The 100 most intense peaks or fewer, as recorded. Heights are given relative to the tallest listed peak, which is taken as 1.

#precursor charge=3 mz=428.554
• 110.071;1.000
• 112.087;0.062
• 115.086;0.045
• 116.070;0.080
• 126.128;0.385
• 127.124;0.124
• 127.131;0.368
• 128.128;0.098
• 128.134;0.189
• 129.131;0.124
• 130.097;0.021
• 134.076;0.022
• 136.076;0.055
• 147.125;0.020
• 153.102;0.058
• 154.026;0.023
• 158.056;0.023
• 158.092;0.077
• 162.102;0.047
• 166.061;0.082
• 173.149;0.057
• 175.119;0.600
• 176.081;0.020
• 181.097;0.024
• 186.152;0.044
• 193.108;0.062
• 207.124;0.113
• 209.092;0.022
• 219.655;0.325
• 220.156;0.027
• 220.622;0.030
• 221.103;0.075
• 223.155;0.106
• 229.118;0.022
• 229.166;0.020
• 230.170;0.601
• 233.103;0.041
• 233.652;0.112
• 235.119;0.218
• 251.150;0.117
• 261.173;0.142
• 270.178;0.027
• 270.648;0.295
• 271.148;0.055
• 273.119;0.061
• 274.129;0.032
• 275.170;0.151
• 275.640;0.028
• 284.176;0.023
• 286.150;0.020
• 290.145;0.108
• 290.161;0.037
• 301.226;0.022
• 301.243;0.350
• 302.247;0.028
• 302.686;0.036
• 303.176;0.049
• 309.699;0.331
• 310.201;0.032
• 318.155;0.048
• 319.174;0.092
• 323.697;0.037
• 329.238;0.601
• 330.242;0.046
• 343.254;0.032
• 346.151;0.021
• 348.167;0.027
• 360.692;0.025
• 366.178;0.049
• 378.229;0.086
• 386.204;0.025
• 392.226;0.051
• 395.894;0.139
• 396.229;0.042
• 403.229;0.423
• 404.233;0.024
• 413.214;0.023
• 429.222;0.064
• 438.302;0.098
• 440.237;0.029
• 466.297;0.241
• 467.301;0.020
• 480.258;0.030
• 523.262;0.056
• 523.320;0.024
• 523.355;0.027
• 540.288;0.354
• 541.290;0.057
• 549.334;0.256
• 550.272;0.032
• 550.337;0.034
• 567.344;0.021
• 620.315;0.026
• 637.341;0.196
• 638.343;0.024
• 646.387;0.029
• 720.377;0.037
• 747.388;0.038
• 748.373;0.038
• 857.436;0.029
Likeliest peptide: [+229.1629]-VHT[+79.9663]PHLDR
Match confidence: 99%
Theoretical neutral mass: 1282.6386 Da; Matched intensity: 77%; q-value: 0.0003; Residues whose order the peaks leave open: none
Labelled peaks: 110.071 -> Imm-H | 112.087 -> Imm-R-NH3 | 126.128 -> tag reporter | 127.124 -> tag reporter | 127.131 -> tag reporter | 128.128 -> tag reporter | 128.134 -> tag reporter | 129.131 -> tag reporter | 158.092 -> y1-NH3 | 175.119 -> y1 | 207.124 -> internal PH-CO | 223.155 -> internal HL-CO | 229.118 -> internal LD | 230.170 -> whole tag | 233.652 -> b2 2+ | 235.119 -> internal PH | 251.150 -> internal HL | 270.648 -> y4 2+ | 271.148 -> y4 2+ isotope | 273.119 -> y2-NH3 | 275.170 -> b3-H3PO4 2+ | 290.145 -> y2 | 301.243 -> a1 | 302.247 -> a1 isotope | 319.174 -> y5 2+ | 323.697 -> b4-H3PO4 2+ | 329.238 -> b1 | 330.242 -> b1 isotope | 360.692 -> y6-H3PO4 2+ | 366.178 -> internal HLD | 386.204 -> y3-NH3 | 392.226 -> b5-H3PO4 2+ | 395.894 -> precursor-H3PO4 3+ | 396.229 -> precursor-H3PO4 3+ isotope | 403.229 -> y3 | 404.233 -> y3 isotope | 438.302 -> a2 | 466.297 -> b2 | 467.301 -> b2 isotope | 523.262 -> y4-NH3 | 540.288 -> y4 | 541.290 -> y4 isotope | 549.334 -> b3-H3PO4 | 550.337 -> b3-H3PO4 isotope | 620.315 -> y5-NH3 | 637.341 -> y5 | 638.343 -> y5 isotope | 646.387 -> b4-H3PO4 | 720.377 -> y6-H3PO4 | 857.436 -> y7-H3PO4

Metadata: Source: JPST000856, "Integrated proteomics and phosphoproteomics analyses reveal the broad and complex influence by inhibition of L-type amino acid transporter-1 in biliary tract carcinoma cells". The sample under study is from Homo sapiens. Experimental condition: strain: HuCCT1; material: biliary tract cancer cells; extract: IMAC phosphopeptide enrichment. The protein sample was treated with trypsin for digestion. Instrument for these spectra: Q Exactive.